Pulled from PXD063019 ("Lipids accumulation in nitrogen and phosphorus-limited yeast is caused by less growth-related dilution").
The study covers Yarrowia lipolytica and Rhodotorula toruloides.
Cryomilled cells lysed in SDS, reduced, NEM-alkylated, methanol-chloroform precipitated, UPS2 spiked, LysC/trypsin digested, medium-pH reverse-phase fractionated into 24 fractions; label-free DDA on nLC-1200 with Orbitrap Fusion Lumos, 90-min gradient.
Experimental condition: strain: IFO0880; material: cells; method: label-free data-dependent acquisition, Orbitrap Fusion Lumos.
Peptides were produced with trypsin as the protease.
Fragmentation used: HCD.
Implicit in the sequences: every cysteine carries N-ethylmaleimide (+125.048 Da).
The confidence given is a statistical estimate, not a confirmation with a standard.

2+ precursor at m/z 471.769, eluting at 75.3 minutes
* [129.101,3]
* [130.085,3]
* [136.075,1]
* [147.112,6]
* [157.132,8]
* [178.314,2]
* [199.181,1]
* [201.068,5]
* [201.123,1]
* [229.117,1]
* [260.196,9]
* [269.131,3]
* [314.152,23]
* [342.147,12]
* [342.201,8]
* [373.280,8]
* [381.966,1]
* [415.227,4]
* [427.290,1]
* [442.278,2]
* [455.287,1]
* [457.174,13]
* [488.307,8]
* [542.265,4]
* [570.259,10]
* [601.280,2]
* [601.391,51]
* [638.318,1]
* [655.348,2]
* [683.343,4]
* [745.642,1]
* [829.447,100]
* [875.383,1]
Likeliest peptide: ICLDILK
Confidence: 0.99
Runners-up: none found
Modifications: only the fixed ones | Molecular formula: C43H75N9O12S | Calculated mass: 941.5256 Da | Cleavages seen: 6 of 6 | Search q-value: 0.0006 | Precursor neutral mass: 941.523 Da | Order taken from the database: none
Matched peaks: y1-H2O (129.101), y1-NH3 (130.085), y1 (147.112), int LD-CO (201.123), int LD (229.117), y2 (260.196), a2 (314.152), b2 (342.147), int LDI (342.201), y3 (373.280), y6 2+ (415.227), int LDIL (455.287), int CLD (457.174), y4 (488.307), a4 (542.265), b4 (570.259), y5 (601.391), a5 (655.348), b5 (683.343), y6 (829.447)